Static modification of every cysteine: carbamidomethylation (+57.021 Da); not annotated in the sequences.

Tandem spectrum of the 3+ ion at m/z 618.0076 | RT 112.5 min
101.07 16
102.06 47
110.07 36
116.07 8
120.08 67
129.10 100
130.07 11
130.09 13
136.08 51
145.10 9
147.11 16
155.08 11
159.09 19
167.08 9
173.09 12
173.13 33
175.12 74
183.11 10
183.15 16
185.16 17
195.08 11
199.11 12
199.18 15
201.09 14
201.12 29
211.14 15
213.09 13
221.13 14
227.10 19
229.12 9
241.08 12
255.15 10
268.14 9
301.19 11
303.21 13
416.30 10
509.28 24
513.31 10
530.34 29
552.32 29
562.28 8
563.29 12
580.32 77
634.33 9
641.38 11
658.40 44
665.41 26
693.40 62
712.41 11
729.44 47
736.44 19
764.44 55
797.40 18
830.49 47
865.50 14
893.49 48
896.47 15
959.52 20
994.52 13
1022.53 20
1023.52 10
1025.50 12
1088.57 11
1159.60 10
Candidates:
1) [Gln->pyro-Glu]-QRIQALAEETAQNLKR [confident, 99%]
PTMs: cyclisation to pyroglutamate on the N-terminus
Calculated mass: 1850.9963 Da
Share of listed intensity explained: 55%
Protein: Exocyst complex component 8 (EXOC8, Q8IYI6)
Protein positions: 46-61
Protein's organism: Homo sapiens
Order not shown by the fragments: Q1-R2, I3-Q4
Peak identities:
175.12 → y1
303.21 → y2
416.30 → y3
530.34 → y4
658.40 → y5
729.44 → y6
830.49 → y7
959.52 → y8
1088.57 → y9
1159.60 → y10
268.14 → b2
509.28 → b4
255.15 → b4(2+)
580.32 → b5
693.40 → b6
764.44 → b7
893.49 → b8
1022.53 → b9
562.28 → b10(2+)
513.31 → y4-NH3
641.38 → y5-NH3
712.41 → y6-NH3
563.29 → b5-NH3
552.32 → a5
665.41 → a6
145.10 → internal-TA-CO
155.08 → internal-TA-H2O
173.09 → internal-TA
201.09 → internal-AE
101.07 → imm Q
102.06 → imm E

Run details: Material from Homo sapiens was analysed. Sample details: material: fibroblast cells; treatment: interleukin 1-beta; extract: nuclear protein fraction; method: data-dependent LC-MS/MS, Q Exactive, label-free. The proteins were cleaved with trypsin. Fragmentation was done with HCD.